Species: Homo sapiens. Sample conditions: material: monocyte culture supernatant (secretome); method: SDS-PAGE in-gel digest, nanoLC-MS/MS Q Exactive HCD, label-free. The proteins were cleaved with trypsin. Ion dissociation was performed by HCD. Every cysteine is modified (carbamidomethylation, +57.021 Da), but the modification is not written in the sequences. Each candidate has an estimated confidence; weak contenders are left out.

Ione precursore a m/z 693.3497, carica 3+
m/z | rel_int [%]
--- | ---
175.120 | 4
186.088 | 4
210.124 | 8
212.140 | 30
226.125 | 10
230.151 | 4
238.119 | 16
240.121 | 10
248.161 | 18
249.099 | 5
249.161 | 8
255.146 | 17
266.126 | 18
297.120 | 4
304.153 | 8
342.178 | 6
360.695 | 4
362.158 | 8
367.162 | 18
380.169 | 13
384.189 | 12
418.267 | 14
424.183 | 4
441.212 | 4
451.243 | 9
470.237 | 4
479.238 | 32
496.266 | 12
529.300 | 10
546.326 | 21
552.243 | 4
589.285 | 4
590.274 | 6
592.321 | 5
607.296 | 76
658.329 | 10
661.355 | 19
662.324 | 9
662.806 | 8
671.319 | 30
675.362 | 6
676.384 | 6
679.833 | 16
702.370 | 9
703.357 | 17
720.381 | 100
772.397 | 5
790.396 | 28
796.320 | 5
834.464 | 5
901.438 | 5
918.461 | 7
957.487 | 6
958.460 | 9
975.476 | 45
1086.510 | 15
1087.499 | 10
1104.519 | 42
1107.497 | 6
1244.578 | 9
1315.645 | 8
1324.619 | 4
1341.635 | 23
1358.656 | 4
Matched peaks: 186.088 (int GQ), 230.151 (y2-H2O+), 240.121 (b4++), 248.161 (y2+), 249.099 (b2-NH3+), 255.146 (int PR(+0.98)), 266.126 (b2+), 304.153 (b5++), 342.178 (int QNV), 360.695 (b6++), 362.158 (b3-H2O+), 380.169 (b3+), 384.189 (int PR(+0.98)E), 418.267 (y4+), 441.212 (int PR(+0.98)EG), 451.243 (a4+), 470.237 (int QNVQ), 479.238 (b4+), 529.300 (y5-NH3+), 546.326 (y5+), 589.285 (b5-H2O+), 590.274 (b5-NH3+), 607.296 (b5+), 661.355 (y6+), 671.319 (y12-NH3++), 679.833 (y12++), 702.370 (b6-H2O+), 703.357 (b6-NH3+), 720.381 (b6+), 790.396 (y7+), 918.461 (y8+), 957.487 (b8-NH3+), 958.460 (y9-NH3+), 975.476 (y9+), 1086.510 (y10-H2O+), 1087.499 (y10-NH3+), 1104.519 (y10+), 1244.578 (y11-NH3+), 1341.635 (y12-NH3+), 1358.656 (y12+)
Leading candidate: HQNVQLPR(+0.98)EGQEDQGLTK
Estimated probability: 0.99
Mods: citrullination on R8 | Formula: C86H140N28O32 | Calculated monoisotopic mass: 2077.0188 Da | Precursor error: +4.1 ppm | Matched intensity: 78% | Bond coverage: 13 of 17 | Protein's organism: Homo sapiens | Order not shown by the fragments: H1-Q2, P7-R8, G15-L16, T17-K18